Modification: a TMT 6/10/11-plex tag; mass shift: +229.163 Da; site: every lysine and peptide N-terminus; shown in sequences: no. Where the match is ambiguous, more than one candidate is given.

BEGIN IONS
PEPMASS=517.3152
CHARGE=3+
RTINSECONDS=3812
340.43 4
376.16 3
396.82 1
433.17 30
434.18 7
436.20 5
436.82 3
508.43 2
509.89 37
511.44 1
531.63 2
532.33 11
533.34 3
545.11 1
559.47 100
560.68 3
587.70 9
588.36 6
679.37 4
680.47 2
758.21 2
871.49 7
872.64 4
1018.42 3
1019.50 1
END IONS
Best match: SLGGDVLFVGK (confidence 99%)
Error: -2.8 ppm; Intensity explained: 88%; Cleavages seen: 4 of 10; Order taken from the database: S1-L7
Assignments:
y1: 376.16
y2: 433.17
y2 isotope: 434.18
b7 2+: 436.20
b8 2+: 509.89
y3 or y8 2+: 532.33
b9 2+: 559.47
b10 2+: 587.70
y4: 679.37
y4 isotope: 680.47
b7: 871.49
b7 isotope: 872.64
b8: 1018.42
b8 isotope: 1019.50

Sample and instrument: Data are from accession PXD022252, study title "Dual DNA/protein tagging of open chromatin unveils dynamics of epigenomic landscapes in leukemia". Derived from Homo sapiens. Experimental condition: material: nuclear lysate; extract: streptavidin enrichment of biotin-tagged chromatin proteins. Proteins were digested with trypsin. MS instrument: LTQ Orbitrap | fragmentation: CID. MS2 resolution: low (0.5 m/z tolerance).